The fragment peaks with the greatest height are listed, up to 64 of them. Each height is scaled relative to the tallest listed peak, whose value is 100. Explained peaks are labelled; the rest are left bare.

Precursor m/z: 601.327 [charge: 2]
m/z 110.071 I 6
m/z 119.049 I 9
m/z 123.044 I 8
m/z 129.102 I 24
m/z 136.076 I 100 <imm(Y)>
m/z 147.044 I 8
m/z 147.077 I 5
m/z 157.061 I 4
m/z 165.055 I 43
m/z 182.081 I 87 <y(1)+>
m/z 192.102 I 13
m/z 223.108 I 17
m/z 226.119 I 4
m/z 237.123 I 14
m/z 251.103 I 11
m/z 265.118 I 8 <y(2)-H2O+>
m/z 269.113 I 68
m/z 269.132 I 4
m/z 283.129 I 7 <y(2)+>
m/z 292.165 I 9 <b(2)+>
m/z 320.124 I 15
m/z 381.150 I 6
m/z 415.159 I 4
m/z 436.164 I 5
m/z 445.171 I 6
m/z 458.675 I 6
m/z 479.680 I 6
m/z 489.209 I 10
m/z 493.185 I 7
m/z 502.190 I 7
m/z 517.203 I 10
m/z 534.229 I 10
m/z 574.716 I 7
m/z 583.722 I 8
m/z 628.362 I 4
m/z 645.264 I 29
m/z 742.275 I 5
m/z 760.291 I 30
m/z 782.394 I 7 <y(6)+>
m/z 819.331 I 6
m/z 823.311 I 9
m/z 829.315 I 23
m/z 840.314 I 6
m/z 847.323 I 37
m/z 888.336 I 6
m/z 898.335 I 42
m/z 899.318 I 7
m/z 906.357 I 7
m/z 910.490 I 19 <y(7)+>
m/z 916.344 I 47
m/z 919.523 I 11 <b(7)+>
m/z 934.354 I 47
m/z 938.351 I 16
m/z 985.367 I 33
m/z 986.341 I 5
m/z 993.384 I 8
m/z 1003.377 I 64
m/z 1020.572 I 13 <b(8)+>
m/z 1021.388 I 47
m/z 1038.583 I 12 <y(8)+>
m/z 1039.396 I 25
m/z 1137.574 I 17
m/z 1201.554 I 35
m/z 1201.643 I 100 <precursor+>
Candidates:
1. YKKELEKTY - 0.99
Explained intensity: 29%
Bond coverage: 5 of 8
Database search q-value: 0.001
Protein match: Prelamin-A/C (LMNA, P02545)
Species: Homo sapiens
Observed mass: 1200.639 Da
Order not fixed by the main ion series: E4-K7

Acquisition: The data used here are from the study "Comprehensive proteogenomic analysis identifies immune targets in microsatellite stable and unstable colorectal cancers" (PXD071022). The sample under study is from Homo sapiens. Sample conditions: material: primary tumor tissue (colon); clinical group: colorectal adenocarcinoma; extract: HLA class I peptides (W6/32 immunoprecipitation). Proteolytic digestion was not part of the sample preparation. Instrument of acquisition: Orbitrap Ascend.